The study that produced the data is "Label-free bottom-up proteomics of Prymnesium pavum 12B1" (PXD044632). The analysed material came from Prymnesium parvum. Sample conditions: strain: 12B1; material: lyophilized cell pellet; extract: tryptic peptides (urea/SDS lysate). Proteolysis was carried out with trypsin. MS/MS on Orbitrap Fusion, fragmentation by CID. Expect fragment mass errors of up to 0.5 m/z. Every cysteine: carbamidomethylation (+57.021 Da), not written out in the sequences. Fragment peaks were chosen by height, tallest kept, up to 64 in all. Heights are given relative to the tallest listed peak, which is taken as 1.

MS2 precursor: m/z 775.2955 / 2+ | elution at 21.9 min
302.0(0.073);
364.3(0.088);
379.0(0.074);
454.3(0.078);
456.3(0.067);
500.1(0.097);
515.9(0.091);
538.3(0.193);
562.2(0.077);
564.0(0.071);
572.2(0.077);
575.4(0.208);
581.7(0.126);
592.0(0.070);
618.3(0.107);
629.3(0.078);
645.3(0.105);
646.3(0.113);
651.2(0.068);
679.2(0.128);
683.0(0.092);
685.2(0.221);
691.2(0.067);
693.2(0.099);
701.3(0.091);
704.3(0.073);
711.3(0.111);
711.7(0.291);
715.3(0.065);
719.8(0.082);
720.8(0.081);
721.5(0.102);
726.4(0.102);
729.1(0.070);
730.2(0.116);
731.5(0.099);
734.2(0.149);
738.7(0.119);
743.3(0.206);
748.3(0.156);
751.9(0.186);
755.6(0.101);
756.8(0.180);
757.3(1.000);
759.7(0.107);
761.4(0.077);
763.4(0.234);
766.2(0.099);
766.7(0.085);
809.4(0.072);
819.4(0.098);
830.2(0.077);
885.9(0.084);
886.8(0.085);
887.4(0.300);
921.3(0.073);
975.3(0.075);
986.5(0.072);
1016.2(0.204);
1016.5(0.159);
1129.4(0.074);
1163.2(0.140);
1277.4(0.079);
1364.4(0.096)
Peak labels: 364.3 (y3+ +CGK), 538.3 (y5+ +SS), 685.2 (y6+ +M[+15.9949]), 887.4 (y8+ +SD), 1016.2 (y9+ +E), 1163.2 (y10+ +F), 1277.4 (y11+ +N), 1364.4 (y12+ +S), 683.0 (y12++), 645.3 (b6-H2O+), 646.3 (b6-NH3+), 766.2 (precursor-H2O++)
Candidate: GQSNFESDM[+15.9949]SSCGK, probability 99%
Molecular formula: C59H92N18O27S2 | Share of listed intensity explained: 21% | Backbone bonds with an ion: 8 of 13 | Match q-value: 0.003 | Neutral mass: 1548.576 Da | Order not fixed by the main ion series: G1-Q2, S7-D8, C12-K14